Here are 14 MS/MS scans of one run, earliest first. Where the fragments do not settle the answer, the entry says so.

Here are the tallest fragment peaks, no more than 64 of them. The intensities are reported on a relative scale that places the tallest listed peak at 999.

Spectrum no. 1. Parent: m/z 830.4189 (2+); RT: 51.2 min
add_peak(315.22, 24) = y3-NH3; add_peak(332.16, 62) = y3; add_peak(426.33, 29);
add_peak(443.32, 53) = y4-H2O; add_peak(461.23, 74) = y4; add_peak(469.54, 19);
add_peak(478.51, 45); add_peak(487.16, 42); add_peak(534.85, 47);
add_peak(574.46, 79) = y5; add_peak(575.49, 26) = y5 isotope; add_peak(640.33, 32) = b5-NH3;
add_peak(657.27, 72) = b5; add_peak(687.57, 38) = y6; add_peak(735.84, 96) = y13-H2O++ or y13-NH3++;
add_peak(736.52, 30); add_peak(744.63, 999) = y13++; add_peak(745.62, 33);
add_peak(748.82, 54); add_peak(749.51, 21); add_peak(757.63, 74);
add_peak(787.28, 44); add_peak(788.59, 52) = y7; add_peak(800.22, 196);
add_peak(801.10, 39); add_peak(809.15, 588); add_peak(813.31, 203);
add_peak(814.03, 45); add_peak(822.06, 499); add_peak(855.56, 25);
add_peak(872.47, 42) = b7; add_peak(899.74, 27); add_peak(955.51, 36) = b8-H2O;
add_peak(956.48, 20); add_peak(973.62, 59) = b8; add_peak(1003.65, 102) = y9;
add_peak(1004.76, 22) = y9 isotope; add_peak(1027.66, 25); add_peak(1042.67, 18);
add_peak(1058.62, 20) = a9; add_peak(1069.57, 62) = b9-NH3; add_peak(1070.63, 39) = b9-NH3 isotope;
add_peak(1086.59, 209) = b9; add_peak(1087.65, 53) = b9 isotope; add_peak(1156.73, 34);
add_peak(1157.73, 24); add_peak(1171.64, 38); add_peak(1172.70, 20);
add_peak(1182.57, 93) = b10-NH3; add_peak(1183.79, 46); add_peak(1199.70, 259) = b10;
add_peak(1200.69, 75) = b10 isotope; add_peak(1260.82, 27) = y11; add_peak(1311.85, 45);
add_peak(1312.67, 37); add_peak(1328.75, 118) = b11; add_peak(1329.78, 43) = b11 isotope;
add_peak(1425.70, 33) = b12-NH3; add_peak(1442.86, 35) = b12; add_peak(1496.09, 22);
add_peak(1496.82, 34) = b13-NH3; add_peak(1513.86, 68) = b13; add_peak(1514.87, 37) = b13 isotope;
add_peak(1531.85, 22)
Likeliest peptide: (+43.01)-EARQESQTLIENAK, 85%
PTMs: carbamylation on the N-terminus
Mass error: +0.5 ppm
Source protein: ATP synthase subunit b (atpF, P37814)

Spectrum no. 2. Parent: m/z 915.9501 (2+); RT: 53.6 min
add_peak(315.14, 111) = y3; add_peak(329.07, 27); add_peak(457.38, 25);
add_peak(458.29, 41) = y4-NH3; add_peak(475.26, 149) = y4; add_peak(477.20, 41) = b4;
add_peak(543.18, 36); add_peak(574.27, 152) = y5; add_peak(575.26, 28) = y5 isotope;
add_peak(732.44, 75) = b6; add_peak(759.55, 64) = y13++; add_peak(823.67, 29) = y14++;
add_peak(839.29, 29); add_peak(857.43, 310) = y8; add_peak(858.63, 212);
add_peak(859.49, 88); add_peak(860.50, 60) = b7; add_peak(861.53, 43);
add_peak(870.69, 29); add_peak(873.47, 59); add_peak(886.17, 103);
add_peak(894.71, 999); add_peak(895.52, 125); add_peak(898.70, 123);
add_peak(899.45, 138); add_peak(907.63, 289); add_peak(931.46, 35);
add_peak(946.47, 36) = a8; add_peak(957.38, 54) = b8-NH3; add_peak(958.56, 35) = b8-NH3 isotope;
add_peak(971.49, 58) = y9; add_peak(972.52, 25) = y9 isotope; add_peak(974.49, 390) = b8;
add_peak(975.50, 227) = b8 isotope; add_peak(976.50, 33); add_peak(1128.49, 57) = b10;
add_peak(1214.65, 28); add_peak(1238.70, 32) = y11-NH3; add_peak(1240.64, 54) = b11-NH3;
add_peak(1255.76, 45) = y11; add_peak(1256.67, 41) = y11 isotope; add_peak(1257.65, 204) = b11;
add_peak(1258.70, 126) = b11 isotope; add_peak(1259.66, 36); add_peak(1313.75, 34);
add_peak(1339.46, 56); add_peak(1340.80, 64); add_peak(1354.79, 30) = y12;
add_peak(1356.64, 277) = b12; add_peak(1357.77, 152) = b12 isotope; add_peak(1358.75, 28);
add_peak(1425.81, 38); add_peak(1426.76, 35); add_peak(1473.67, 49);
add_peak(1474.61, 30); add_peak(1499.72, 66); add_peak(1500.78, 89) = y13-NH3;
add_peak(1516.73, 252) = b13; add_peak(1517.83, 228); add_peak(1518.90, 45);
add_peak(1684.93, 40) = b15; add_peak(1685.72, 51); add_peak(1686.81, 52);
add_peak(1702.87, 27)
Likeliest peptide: (+43.01)-AAQYVRQNPGEVC(+57.02)PAK, 90%
PTMs: carbamylation on the N-terminus and carbamidomethylation on C13
Mass error: +0.8 ppm
Source protein: Alkyl hydroperoxide reductase C (ahpC, P80239)

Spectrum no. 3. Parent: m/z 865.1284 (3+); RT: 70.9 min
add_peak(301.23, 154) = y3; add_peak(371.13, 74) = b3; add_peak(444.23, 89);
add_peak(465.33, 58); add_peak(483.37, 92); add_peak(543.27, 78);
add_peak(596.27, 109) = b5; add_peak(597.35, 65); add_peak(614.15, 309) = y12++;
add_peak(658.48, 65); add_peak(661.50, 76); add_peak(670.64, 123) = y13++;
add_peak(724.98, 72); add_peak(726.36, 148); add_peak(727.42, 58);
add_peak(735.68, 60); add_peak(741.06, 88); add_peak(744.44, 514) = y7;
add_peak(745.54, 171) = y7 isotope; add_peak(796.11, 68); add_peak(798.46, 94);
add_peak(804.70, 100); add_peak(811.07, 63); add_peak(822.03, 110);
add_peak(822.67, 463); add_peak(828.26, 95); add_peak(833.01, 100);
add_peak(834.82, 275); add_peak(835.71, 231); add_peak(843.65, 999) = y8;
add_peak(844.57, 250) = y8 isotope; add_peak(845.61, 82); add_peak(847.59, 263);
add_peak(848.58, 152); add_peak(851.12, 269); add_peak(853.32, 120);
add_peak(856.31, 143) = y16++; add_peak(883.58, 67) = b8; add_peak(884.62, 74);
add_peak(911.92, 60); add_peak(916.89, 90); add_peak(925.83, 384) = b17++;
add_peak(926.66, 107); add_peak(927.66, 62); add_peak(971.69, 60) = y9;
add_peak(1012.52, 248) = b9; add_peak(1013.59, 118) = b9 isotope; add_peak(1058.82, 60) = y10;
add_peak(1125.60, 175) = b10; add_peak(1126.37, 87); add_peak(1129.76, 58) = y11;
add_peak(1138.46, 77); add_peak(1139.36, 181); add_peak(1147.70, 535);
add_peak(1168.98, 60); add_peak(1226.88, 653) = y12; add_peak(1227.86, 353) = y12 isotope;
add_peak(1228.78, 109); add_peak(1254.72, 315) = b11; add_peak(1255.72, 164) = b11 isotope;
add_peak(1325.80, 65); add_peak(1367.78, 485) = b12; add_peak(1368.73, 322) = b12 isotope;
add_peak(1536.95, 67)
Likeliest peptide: (+43.01)-GRNPQTGEEIEIPASKVPAFKPGK, 75%

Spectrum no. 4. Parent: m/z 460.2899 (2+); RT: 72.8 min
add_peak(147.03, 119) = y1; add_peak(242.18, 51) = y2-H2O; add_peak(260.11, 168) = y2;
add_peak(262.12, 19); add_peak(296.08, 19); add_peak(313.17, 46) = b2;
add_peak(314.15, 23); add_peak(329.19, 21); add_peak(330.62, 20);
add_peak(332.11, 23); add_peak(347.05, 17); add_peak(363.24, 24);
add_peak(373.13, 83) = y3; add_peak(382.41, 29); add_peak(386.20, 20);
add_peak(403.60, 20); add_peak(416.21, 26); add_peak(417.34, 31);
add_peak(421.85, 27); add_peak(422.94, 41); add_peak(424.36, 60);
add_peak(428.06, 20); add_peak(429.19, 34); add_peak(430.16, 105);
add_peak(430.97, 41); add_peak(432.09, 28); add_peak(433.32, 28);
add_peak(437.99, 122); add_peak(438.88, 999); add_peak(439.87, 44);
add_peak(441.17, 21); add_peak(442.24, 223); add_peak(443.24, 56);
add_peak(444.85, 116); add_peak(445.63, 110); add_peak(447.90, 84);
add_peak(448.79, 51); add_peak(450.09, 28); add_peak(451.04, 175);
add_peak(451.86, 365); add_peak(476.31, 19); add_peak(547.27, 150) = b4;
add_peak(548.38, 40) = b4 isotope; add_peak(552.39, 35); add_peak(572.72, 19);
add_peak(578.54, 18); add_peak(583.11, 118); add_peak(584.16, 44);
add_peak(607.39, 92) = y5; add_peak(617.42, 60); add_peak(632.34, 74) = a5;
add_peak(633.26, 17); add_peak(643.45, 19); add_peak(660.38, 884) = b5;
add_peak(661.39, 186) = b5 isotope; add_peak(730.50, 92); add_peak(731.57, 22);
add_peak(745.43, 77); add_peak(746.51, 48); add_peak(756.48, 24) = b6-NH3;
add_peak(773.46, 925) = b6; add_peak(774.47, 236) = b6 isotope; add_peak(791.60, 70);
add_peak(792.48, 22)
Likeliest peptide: (+43.01)-LRYAILK, 85%
PTMs: carbamylation on the N-terminus
Mass error: +0.2 ppm
Source protein: Uncharacterized protein YjcQ (yjcQ, O31639)

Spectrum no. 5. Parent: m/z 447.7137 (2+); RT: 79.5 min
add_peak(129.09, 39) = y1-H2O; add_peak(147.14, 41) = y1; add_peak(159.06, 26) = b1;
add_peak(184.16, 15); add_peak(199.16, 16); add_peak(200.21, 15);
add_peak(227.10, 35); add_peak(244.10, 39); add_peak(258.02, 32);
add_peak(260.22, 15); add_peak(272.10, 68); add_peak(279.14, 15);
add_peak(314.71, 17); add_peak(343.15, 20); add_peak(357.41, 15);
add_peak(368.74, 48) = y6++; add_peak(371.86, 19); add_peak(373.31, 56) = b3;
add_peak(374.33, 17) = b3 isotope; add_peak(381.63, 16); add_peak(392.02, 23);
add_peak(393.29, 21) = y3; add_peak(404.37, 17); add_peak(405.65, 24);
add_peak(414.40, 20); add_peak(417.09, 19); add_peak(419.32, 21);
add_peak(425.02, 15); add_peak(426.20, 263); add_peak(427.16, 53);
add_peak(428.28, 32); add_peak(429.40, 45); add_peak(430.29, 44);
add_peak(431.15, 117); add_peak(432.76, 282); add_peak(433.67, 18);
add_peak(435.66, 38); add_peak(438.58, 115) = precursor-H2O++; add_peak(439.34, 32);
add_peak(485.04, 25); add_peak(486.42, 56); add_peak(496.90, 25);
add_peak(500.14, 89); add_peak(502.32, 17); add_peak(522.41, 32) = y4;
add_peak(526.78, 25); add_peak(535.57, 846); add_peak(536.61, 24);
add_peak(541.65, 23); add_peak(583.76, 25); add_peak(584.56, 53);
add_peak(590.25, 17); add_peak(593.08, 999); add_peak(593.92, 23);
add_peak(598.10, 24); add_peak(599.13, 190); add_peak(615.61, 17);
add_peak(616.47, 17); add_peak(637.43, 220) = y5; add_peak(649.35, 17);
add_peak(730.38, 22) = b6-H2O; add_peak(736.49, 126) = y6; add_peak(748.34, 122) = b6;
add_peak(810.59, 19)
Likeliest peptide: (+43.01)-DVDEFVK, 40%

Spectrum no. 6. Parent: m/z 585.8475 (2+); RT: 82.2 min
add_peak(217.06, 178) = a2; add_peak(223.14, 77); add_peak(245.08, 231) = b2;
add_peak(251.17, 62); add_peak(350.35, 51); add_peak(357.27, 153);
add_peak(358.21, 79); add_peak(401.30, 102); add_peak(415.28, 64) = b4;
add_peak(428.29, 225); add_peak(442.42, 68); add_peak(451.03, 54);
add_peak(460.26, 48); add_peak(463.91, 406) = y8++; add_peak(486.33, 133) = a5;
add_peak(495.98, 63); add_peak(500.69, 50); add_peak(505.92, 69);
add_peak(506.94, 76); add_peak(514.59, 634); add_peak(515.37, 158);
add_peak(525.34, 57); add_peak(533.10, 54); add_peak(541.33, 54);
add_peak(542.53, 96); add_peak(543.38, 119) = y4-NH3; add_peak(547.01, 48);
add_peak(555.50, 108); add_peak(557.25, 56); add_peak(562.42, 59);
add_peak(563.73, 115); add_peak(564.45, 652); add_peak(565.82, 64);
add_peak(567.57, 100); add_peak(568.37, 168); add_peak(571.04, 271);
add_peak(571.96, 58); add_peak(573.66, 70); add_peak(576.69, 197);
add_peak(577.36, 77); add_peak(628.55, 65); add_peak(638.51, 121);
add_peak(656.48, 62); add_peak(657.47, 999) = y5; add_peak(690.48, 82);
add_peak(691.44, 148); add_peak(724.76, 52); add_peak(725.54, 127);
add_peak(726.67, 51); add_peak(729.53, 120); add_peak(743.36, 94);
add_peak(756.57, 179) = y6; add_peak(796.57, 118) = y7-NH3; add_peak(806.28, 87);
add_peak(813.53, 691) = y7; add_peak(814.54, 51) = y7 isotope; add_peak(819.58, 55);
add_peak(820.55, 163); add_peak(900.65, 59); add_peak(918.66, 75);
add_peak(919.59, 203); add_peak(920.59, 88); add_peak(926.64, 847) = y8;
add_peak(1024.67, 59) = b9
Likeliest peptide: MIIGVPK(+43.01)EIK, 85%
PTMs: carbamylation on K7
Mass error: -3.2 ppm
Source protein: Alanine dehydrogenase (ald, Q08352)

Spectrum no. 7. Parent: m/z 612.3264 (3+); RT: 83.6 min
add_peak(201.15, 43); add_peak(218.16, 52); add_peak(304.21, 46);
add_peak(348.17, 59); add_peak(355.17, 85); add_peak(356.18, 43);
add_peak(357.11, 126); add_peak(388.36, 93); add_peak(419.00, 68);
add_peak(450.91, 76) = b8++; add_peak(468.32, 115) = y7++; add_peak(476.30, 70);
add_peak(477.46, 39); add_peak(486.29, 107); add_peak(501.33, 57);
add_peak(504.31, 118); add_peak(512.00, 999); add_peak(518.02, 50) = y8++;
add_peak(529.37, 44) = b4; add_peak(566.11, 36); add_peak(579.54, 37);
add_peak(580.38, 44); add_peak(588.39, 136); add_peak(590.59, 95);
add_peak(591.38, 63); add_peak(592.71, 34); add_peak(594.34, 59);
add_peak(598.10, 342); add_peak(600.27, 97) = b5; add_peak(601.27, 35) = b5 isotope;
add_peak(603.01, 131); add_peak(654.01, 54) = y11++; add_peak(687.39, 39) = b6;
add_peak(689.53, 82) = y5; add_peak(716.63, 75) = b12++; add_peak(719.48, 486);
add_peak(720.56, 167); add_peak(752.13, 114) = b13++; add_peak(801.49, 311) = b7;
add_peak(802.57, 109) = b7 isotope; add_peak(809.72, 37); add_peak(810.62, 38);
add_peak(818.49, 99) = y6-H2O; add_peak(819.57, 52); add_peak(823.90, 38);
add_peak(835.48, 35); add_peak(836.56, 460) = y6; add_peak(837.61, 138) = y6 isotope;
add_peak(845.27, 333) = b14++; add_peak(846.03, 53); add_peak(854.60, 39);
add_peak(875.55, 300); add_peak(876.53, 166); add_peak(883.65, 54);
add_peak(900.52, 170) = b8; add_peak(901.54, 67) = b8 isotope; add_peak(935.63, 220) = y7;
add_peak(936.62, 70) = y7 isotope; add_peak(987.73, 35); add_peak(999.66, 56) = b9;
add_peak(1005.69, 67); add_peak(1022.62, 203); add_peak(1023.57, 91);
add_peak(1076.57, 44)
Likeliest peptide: (+43.01)-LRSEASNVVFERAWK, 75%

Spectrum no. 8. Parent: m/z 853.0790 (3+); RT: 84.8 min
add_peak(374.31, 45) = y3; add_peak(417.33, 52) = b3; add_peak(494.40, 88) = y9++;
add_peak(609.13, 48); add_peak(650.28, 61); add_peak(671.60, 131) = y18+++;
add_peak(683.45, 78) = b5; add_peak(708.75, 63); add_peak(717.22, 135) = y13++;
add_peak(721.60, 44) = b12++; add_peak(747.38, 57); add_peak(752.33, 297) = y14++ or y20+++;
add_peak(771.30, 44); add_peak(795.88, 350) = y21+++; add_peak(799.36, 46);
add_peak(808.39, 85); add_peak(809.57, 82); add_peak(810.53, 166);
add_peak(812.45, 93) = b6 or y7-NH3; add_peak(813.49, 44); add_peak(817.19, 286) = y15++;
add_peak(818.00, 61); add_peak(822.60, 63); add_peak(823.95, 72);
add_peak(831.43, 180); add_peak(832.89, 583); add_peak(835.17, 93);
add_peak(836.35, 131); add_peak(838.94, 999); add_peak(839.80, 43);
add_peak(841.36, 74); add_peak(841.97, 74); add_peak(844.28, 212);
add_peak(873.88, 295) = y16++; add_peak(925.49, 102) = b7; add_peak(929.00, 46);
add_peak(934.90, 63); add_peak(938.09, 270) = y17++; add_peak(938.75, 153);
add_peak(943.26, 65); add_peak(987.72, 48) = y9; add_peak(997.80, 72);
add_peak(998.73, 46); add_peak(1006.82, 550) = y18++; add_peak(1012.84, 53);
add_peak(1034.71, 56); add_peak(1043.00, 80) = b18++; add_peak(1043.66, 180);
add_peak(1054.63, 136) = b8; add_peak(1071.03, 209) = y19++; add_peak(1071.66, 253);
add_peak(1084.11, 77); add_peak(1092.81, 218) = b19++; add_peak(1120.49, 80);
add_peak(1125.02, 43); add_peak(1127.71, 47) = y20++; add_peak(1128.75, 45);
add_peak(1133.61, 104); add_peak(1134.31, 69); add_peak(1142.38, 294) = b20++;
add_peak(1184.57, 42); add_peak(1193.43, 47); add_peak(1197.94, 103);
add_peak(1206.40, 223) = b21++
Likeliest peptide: (+43.01)-EMLEHELEASQTEGTRAEVVQK, 85%
PTMs: carbamylation on the N-terminus
Mass error: +1.0 ppm
Source protein: Probable 6-phospho-beta-glucosidase (licH, P46320)

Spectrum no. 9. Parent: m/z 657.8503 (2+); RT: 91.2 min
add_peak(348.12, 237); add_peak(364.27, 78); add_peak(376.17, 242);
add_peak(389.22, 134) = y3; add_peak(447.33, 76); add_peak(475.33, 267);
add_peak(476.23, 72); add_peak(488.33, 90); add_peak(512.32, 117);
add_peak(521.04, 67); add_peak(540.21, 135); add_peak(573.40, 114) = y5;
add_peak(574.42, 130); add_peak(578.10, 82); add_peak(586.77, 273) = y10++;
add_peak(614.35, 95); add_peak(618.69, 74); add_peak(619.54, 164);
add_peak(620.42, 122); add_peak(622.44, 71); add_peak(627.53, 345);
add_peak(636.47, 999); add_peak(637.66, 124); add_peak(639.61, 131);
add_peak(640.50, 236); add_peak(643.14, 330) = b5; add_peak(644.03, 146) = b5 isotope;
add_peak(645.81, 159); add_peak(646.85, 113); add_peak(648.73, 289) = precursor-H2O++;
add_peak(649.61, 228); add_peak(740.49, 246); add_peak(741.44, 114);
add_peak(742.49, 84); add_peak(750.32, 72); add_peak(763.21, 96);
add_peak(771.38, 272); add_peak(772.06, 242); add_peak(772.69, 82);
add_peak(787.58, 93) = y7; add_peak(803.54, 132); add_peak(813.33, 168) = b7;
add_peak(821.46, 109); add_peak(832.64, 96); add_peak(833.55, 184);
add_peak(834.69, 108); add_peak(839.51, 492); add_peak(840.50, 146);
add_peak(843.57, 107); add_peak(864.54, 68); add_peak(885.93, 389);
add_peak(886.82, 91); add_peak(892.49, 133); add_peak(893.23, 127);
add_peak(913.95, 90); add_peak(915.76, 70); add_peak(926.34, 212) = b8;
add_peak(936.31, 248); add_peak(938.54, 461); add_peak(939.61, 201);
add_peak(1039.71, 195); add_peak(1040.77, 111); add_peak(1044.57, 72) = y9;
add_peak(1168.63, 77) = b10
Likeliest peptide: (+43.01)-VQEQDVAILEK, 90%
PTMs: carbamylation on the N-terminus
Mass error: +2.5 ppm
Source protein: Uncharacterized protein YwnB (ywnB, P71037)

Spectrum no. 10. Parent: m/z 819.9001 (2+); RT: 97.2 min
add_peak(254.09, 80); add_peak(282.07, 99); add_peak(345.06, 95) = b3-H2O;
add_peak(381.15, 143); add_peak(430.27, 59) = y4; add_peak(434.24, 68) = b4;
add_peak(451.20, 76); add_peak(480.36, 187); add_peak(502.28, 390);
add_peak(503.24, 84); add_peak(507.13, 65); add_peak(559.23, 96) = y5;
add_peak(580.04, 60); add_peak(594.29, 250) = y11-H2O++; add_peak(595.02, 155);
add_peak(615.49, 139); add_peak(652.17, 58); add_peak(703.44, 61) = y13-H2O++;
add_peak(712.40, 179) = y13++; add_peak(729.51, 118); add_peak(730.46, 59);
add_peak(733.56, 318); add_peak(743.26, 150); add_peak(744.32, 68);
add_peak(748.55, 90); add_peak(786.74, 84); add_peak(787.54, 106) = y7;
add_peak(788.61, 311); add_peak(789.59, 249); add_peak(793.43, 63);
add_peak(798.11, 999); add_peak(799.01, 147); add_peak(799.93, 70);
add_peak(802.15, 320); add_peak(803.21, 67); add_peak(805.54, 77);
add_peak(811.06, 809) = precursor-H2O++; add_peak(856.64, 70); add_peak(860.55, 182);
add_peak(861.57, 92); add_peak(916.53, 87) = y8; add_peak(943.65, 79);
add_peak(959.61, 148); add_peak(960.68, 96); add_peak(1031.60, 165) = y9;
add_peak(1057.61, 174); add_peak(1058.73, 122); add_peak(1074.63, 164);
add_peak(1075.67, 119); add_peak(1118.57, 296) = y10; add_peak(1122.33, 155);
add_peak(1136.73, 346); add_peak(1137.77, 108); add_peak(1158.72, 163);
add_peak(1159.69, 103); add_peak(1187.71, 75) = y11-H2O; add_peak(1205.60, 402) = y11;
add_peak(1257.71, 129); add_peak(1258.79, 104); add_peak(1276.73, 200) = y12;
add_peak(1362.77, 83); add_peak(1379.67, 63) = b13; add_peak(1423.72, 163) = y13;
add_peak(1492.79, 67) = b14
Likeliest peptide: (+57.02)-GTFASSDEDIEAVLK, 55%

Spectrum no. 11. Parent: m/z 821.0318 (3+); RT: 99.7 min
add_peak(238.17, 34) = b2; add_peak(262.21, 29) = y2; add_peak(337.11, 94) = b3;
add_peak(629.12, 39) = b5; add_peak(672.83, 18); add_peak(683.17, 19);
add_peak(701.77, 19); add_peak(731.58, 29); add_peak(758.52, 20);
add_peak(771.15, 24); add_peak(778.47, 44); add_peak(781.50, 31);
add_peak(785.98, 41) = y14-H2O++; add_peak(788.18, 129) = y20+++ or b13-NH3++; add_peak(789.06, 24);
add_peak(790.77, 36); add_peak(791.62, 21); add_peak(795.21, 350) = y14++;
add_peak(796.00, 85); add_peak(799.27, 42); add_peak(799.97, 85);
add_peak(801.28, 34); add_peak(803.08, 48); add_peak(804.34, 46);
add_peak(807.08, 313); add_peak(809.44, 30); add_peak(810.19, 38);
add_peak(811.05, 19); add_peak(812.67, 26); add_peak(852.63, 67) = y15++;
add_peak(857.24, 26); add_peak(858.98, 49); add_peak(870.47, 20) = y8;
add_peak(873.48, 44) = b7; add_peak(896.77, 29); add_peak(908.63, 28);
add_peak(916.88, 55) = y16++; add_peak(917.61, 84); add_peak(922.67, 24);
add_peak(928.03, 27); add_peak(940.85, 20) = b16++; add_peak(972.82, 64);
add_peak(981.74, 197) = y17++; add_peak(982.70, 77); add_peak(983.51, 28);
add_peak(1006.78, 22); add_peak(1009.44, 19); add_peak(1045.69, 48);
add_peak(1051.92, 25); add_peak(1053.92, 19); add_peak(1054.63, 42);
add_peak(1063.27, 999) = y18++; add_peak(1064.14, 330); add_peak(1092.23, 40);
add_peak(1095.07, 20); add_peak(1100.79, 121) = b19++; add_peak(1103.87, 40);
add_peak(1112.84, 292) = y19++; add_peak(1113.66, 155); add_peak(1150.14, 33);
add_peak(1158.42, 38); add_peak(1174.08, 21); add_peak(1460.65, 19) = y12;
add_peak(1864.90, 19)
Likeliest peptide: (+43.01)-GHVYEEDGATWFRSTTFGDDK, 80%

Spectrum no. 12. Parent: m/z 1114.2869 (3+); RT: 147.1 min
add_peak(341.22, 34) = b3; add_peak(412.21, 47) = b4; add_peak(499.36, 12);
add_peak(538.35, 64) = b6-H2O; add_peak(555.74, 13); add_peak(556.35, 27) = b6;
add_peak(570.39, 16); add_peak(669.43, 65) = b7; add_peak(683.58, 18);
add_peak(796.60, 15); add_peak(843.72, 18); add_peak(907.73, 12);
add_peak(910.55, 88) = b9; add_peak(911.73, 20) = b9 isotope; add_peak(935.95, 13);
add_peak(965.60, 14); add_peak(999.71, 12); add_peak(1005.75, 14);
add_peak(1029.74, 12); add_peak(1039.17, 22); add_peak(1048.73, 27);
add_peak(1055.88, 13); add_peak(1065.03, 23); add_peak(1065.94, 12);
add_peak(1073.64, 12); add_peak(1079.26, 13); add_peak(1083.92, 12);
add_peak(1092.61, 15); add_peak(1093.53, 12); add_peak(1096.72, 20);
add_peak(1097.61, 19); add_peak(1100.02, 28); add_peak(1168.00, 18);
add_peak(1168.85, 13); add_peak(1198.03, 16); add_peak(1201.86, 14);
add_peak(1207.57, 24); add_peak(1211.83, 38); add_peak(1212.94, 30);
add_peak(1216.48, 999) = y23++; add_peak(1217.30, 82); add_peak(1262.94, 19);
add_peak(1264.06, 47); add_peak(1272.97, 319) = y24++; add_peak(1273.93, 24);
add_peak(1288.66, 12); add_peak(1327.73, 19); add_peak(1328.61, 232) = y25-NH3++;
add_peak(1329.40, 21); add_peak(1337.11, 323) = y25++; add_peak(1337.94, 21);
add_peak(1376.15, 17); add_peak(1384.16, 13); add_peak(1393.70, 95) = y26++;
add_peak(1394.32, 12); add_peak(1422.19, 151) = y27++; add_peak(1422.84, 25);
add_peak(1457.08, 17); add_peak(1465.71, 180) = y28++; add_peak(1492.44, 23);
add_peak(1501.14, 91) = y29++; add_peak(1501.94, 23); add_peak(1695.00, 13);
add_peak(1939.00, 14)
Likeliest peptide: (+43.01)-ALIASGIQIPNYGSVLLTVADKDKEEGLAIAK, 40%

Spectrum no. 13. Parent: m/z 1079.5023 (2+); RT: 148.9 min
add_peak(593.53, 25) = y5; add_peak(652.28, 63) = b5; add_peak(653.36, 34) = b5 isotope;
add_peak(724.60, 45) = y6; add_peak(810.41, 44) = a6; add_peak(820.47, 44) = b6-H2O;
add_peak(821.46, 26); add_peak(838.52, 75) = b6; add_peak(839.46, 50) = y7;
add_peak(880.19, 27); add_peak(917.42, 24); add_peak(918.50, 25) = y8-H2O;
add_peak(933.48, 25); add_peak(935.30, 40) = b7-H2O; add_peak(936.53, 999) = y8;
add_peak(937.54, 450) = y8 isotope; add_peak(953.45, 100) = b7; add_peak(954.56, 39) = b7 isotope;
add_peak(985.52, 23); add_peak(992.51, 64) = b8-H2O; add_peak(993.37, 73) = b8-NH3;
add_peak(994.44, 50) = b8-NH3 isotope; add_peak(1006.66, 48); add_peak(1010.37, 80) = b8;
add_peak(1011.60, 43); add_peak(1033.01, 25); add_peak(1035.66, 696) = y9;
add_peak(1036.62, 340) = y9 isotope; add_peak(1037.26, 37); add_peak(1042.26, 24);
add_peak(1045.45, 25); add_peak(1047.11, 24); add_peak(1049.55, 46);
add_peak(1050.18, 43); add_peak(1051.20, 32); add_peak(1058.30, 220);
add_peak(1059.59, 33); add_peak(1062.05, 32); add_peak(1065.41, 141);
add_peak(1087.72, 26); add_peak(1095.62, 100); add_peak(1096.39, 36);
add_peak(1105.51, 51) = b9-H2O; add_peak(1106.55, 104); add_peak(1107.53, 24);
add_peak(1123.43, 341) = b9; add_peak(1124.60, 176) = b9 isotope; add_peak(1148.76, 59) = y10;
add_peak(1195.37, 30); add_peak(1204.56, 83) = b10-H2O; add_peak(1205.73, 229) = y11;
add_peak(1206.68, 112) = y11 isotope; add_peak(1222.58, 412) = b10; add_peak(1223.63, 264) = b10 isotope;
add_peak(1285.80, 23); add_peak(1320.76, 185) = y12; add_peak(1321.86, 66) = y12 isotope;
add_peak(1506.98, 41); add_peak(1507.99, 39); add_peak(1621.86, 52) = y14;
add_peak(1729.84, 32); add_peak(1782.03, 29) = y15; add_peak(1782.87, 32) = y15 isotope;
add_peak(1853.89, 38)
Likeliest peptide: (+57.02)-TFAC(+57.02)DWDGIVPDMYILGK, 70%

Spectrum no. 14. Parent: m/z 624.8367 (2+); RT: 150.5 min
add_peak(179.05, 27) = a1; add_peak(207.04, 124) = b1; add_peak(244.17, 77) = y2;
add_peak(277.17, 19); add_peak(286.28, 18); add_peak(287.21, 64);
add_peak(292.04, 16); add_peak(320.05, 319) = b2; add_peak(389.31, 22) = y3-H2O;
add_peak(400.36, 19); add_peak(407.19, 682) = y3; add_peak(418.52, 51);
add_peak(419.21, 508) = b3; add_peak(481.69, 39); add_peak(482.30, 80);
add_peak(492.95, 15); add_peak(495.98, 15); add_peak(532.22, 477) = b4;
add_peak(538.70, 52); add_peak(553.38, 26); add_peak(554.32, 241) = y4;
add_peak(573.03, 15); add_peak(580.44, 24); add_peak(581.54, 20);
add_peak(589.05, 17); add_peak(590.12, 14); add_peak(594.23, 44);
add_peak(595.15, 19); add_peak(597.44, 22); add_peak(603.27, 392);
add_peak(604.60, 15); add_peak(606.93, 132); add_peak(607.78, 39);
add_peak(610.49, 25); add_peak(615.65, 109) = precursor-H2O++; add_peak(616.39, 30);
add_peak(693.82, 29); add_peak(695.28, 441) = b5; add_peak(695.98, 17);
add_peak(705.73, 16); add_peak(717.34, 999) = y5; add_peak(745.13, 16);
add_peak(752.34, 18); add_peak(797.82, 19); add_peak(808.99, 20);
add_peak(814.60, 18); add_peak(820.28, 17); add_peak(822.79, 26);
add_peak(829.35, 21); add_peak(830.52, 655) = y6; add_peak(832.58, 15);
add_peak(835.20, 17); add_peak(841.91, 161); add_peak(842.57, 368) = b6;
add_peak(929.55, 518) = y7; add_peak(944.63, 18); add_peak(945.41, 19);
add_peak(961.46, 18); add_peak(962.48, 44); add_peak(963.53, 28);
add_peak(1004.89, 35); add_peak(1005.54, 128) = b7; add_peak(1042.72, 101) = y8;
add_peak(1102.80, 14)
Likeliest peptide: (+43.01)-YIVLYFYPK, 90%
PTMs: carbamylation on the N-terminus
Mass error: -0.2 ppm
Source protein: Peroxiredoxin Bcp (ygaF, Q796Y8)

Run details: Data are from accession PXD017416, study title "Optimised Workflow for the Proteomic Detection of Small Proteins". Sample: Bacillus subtilis subsp. subtilis str. 168. Sample details: strain: 168 trp+; material: cells; extract: Lys-C digest; method: LTQ Orbitrap Elite, CID. Fragmented using CID. MS2 resolution: low (0.5 m/z tolerance).